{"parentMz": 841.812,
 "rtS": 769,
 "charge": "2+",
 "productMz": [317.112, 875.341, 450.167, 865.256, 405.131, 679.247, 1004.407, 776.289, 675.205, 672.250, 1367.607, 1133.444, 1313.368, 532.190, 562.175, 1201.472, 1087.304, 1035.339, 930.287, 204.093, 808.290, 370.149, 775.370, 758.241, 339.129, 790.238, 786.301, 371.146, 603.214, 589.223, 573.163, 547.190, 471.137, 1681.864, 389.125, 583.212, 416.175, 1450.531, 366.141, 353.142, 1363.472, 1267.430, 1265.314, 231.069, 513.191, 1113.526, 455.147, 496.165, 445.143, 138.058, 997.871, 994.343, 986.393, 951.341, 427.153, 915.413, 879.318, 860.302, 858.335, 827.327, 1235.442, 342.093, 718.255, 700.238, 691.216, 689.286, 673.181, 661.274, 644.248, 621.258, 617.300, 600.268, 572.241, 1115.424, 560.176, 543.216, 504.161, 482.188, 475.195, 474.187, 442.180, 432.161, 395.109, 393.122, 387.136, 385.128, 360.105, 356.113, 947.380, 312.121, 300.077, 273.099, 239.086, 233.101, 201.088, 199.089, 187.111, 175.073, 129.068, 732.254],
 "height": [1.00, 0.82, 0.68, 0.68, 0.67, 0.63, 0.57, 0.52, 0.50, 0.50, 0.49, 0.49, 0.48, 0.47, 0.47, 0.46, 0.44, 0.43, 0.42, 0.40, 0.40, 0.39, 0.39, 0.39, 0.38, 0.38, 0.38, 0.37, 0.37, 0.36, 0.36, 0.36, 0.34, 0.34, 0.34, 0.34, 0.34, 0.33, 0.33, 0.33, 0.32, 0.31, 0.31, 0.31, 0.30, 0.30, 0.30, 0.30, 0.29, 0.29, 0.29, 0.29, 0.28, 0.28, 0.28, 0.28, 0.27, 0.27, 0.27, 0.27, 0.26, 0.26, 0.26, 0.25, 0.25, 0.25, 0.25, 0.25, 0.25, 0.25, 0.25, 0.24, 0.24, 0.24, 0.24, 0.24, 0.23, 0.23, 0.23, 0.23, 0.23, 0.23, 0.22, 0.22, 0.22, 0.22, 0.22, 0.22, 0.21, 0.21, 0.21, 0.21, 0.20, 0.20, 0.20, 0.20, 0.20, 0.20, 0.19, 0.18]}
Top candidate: SDNVDSADAEEDDSDV - high
Modifications: none
Theoretical neutral mass: 1681.6075 Da
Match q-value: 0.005
Stretches of unproven order: S1-N3, D5-A7, D15-V16
Ions assigned: 317.11 b3+, 875.34 b9+, 679.25 y6+, 1004.41 b10+, 672.25 b7-NH3+, 1133.44 b11+, 532.19 y5-H2O+, 808.29 y7+, 786.30 b8-H2O+, 416.18 b4+, 1450.53 b14+, 1363.47 b13+, 1267.43 y12+, 513.19 b5-H2O+, 994.34 y9+, 986.39 b10-H2O+, 879.32 y8+, 858.34 b9-NH3+, 342.09 internal EDD-H2O, 689.29 b7+, 661.27 a7+, 1115.42 b11-H2O+, 360.11 internal EDD, 300.08 b3-NH3+, 175.07 a2+

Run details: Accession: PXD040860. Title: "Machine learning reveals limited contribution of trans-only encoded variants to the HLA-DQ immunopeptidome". The sample is from Homo sapiens. Experimental condition: run type: fraction series; strain: IHW09093; material: HLA-homozygous B lymphoblastoid cells; medium: RPMI with 15% fetal bovine serum and sodium pyruvate; extract: HLA-DQ-bound peptides (SPVL3 antibody affinity eluate); fraction: RP-HPLC fraction 16. Digestion protocol: none (no protease). MS/MS acquired on TripleTOF 5600.